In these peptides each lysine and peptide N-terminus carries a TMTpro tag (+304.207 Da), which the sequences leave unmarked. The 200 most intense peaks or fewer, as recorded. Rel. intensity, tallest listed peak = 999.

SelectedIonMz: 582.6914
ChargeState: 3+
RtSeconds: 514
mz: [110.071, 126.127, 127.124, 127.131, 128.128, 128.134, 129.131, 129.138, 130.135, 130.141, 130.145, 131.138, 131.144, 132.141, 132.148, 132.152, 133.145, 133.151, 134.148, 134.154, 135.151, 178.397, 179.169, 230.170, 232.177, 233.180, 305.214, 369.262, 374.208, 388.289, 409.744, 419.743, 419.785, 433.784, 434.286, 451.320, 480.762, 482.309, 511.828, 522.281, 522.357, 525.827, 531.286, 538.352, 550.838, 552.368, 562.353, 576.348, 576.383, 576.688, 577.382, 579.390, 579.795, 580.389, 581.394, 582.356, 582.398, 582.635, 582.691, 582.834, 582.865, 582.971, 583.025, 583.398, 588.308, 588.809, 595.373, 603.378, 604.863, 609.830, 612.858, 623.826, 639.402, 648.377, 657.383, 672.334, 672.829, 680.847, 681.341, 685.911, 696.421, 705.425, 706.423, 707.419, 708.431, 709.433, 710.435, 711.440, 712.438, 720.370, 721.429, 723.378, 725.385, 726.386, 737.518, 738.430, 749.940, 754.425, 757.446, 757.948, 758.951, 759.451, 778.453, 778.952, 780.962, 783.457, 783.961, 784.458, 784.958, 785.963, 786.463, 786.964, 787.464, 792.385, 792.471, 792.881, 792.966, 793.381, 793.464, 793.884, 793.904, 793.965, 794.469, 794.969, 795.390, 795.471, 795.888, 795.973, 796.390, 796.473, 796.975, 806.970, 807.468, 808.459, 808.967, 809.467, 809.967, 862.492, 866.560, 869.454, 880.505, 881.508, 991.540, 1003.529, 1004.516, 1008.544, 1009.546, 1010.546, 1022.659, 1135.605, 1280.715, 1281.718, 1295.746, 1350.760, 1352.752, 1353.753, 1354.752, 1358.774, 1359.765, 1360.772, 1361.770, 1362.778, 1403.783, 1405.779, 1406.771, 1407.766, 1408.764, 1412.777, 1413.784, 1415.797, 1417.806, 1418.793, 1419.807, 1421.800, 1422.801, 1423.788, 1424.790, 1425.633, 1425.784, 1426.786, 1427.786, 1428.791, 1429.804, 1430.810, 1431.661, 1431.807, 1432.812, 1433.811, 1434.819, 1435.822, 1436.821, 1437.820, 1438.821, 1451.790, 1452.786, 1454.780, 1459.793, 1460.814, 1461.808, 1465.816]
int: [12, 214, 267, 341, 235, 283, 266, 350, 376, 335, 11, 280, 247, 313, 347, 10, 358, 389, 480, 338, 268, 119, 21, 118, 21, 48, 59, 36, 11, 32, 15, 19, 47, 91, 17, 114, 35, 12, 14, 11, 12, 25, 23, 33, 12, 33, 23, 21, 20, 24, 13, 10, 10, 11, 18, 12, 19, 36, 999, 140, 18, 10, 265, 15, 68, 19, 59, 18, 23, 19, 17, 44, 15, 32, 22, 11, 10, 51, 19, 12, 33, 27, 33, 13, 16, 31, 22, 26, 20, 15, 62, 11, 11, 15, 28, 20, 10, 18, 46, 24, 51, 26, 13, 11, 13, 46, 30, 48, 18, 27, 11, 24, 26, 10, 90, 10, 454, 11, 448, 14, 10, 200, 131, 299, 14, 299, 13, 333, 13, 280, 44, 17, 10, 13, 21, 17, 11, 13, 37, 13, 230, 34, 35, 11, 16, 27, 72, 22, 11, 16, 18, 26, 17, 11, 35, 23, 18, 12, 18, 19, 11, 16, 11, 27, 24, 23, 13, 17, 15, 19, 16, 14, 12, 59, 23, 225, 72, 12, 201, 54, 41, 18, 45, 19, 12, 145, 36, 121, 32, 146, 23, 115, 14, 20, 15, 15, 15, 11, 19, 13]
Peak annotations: 451.320 [y1], 538.352 [y2], 595.373 [y3], 696.421 [y4], 783.457 [y5], 880.505 [y6], 1009.546 [y7], 737.518 [b1], 369.262 [b1(2+)], 866.560 [b2], 433.784 [b2(2+)], 482.309 [b3(2+)], 525.827 [b4(2+)], 576.348 [b5(2+)], 604.863 [b6(2+)], 1295.746 [b7], 648.377 [b7(2+)], 862.492 [y6-18], 991.540 [y7-18], 582.691 [parent(3+)], 305.214 [intact tag], 126.127 [reporter ion], 127.124 [reporter ion], 127.131 [reporter ion], 128.128 [reporter ion], 128.134 [reporter ion], 129.131 [reporter ion], 129.138 [reporter ion], 130.135 [reporter ion], 130.141 [reporter ion], 130.145 [reporter ion], 131.138 [reporter ion], 131.144 [reporter ion], 132.141 [reporter ion], 132.148 [reporter ion], 132.152 [reporter ion], 133.145 [reporter ion], 133.151 [reporter ion], 134.148 [reporter ion], 134.154 [reporter ion], 135.151 [reporter ion], 434.286 [b2(2+) M+1], 881.508 [y6 M+1], 1010.546 [y7 M+1]
ID: KEPSTGSK, 0.99
Modifications: only the fixed ones
Molecular formula: C58[13C]21H135N13[15N]6O23
Theoretical neutral mass: 1745.0505 Da
Precursor error: +1.1 ppm
Share of listed intensity explained: 52%
Bond coverage: 7 of 7
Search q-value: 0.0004
Neutral mass: 1745.052 Da
Order not fixed by the main ion series: none

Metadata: The biological source of the sample is Saccharomyces cerevisiae. The study profiles proteome and phosphoproteome changes during S-phase progression and mitotic arrest in budding yeast. Triplicate cultures were synchronized in G1 with alpha factor and released into fresh medium (harvested at 30 and 40 min, early and late S-phase) or into nocodazole (harvested at 90 min, mitotic arrest). Samples were multiplexed with TMT isobaric tags. Cells harvested by centrifugation, rinsed with 20% TCA, digested, TMT-labelled and multiplexed; proteome and phosphopeptide-enriched fractions analysed on Orbitrap Fusion Lumos and Orbitrap Eclipse. Conditions of this sample: strain: W303; material: cells; genotype: wild type; medium: YEPD (yeast extract, peptone, glucose); method: TMT isobaric labelling. The sample was digested using trypsin. Fragmentation: HCD.